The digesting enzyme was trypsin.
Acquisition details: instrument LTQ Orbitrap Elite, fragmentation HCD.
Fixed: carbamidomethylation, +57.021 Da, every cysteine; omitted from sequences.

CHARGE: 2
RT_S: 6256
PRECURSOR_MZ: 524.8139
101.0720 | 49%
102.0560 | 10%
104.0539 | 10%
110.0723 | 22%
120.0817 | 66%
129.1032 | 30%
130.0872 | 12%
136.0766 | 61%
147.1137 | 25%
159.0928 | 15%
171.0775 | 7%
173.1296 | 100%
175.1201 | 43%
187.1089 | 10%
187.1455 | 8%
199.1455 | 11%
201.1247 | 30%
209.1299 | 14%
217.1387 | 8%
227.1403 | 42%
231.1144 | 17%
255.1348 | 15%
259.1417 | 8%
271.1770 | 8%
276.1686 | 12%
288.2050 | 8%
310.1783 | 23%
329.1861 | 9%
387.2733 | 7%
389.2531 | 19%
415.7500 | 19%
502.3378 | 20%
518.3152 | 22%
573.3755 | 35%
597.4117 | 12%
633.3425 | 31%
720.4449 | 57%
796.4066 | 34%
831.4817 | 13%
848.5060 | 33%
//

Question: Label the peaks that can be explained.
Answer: 101.0720 = immonium Q, 120.0817 = immonium F, 173.1296 = a2, 175.1201 = y1, 201.1247 = b2, 259.1417 = y2-NH3, 276.1686 = y2, 329.1861 = b3, 389.2531 = y3, 415.7500 = y7-H2O²⁺, 502.3378 = y4, 573.3755 = y5, 720.4449 = y6, 831.4817 = y7-NH3, 848.5060 = y7

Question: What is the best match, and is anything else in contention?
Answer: SLQFALLTR, 99%

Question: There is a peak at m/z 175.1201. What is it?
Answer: What appears at m/z 175.1201 is y1, namely the last residue (R), charge 1+.

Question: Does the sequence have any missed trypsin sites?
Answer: No, none.

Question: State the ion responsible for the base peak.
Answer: m/z 173.1296 is identified as a2, representing the first 2 residues (SL), charge 1+, minus CO.